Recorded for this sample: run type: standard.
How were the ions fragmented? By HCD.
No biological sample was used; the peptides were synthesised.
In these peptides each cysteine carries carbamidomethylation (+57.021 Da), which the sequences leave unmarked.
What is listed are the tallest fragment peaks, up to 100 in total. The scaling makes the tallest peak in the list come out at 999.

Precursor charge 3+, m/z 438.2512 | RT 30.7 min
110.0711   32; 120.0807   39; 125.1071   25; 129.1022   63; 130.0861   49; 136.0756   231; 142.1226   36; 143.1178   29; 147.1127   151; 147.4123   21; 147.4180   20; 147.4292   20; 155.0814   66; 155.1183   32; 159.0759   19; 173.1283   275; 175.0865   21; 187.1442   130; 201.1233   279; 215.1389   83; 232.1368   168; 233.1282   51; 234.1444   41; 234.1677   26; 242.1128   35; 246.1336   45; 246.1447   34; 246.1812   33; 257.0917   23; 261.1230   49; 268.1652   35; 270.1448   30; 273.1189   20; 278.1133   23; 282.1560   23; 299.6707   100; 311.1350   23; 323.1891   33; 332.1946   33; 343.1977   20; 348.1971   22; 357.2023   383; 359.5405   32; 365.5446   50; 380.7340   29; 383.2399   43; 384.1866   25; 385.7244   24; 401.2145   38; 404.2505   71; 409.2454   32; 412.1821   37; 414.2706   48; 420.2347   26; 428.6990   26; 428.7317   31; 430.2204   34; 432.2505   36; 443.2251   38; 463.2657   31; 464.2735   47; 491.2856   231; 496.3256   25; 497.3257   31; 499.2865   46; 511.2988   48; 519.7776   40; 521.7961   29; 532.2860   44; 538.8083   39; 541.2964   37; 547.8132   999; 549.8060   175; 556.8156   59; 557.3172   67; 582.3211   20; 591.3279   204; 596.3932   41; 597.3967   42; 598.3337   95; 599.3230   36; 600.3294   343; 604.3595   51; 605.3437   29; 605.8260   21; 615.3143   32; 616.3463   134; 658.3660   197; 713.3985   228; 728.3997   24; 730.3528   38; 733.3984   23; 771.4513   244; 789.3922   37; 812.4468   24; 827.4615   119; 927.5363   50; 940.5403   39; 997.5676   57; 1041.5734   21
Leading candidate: LSPGLGSPISGLSK (probable)
Modified residues: none | Chemical formula: C58H101N15O19 | Calculated mass: 1311.7398 Da | Mass error: -6.1 ppm | Share of listed intensity explained: 44% | Precursor neutral mass: 1311.732 Da
Fragment matches:
m/z 129.10: y1-18
m/z 130.09: y1-17
m/z 147.11: y1
m/z 155.08: internal-PG
m/z 173.13: a2
m/z 201.12: b2
m/z 234.14: y2
m/z 242.11: internal-SPG
m/z 246.14: y5^2+
m/z 268.17: internal-PGL
m/z 385.72: y8-18^2+
m/z 404.25: y4
m/z 432.25: precursor-18^3+
m/z 491.29: y5
m/z 499.29: y11-18^2+
m/z 547.81: y12-18^2+
m/z 556.82: y12^2+
m/z 557.32: y12^2+ isotope
m/z 591.33: y13-18^2+
m/z 600.33: y13^2+
m/z 827.46: y9-18
m/z 940.54: y10-18
m/z 997.57: y11-18